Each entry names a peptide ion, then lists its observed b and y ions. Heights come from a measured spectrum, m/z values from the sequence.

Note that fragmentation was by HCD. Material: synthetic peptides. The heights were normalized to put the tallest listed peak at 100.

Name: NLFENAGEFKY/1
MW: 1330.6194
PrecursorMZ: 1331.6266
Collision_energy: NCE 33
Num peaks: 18
228.1343 75 b2
310.1761 72 y2
375.2027 93 b3
457.2445 68 y3
504.2453 57 b4
586.2871 16 y4
618.2882 32 b5
643.3086 100 y5
689.3253 87 b6
714.3457 87 y6
746.3468 27 b7
828.3887 95 y7
875.3893 48 b8
957.4312 51 y8
1022.4578 25 b9
1104.4996 55 y9
1150.5527 8 b10
1217.5837 12 y10

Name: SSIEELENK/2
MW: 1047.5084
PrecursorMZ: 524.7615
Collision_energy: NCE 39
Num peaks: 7
147.1128 100 y1
175.0713 21 b2
261.1557 62 y2
390.1983 22 y3
503.2824 27 y4
632.3250 32 y5
761.3676 48 y6

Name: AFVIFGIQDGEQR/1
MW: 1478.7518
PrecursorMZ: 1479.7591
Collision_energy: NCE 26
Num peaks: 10
175.1190 4 y1
303.1775 22 y2
318.1812 2 b3
431.2653 2 b4
489.2416 100 y4
604.2686 2 y5
635.3552 3 b6
748.4392 4 b7
902.4326 2 y8
1177.5887 2 b11

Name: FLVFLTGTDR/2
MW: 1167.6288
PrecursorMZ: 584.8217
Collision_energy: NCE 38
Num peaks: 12
175.1190 36 y1
261.1598 100 b2
275.1350 1 y5(2+)
290.1459 3 y2
360.2282 24 b3
391.1936 2 y3
448.2150 18 y4
549.2627 40 y5
662.3468 36 y6
809.4152 56 y7
908.4836 41 y8
1021.5677 3 y9

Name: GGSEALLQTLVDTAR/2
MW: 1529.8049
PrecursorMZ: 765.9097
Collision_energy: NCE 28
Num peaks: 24
175.1190 6 y1
202.0822 5 b3
246.1561 6 y2
331.1248 6 b4
347.2037 17 y3
402.1619 26 b5
462.2307 35 y4
508.7904 1 y9(2+)
515.2460 42 b6
561.2991 37 y5
628.3301 28 b7
674.3832 33 y6
708.8883 1 y13(2+)
756.3887 10 b8
775.4308 73 y7
857.4363 5 b9
903.4894 100 y8
970.5204 4 b10
1016.5735 98 y9
1069.5887 2 b11
1129.6576 38 y10
1200.6947 16 y11
1285.6635 1 b13
1329.7373 1 y12

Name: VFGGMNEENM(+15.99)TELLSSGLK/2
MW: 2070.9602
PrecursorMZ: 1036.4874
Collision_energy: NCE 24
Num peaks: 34
147.1128 12 y1
247.1441 12 b2
260.1969 6 y2
304.1656 6 b3
317.2183 27 y3
361.1870 11 b4
404.2504 39 y4
491.2824 100 y5
492.2275 15 b5
604.3665 47 y6
606.2704 14 b6
717.4505 45 y7
735.3130 18 b7
790.8773 10 y14(2+)
846.4931 21 y8
856.3975 12 y15(2+)
864.3557 11 b8
884.9082 14 y16(2+)
913.4189 83 y17(2+)
947.5408 38 y9
986.9532 37 y18(2+)
1094.5762 21 y10
1125.4340 8 b10
1208.6191 55 y11
1337.6617 55 y12
1355.5242 5 b12
1466.7043 30 y13
1468.6083 11 b13
1580.7472 41 y14
1668.7244 2 b15
1711.7877 5 y15
1812.7778 2 b17
1825.8307 12 y17
1925.8619 3 b18

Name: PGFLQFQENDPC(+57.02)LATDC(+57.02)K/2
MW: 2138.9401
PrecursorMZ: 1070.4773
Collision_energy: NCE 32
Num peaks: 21
147.1128 6 y1
155.0815 22 b2
302.1499 65 b3
307.1435 61 y2
415.2340 24 b4
422.1704 20 y3
523.2181 43 y4
543.2925 33 b5
594.2552 42 y5
690.3610 17 b6
707.3392 17 y6
818.4196 11 b7
867.3699 4 y7
964.4227 100 y8
1061.5051 9 b9
1079.4496 10 y9
1176.5320 34 b10
1193.4926 12 y10
1322.5352 8 y11
1450.5938 4 y12
1597.6621 5 y13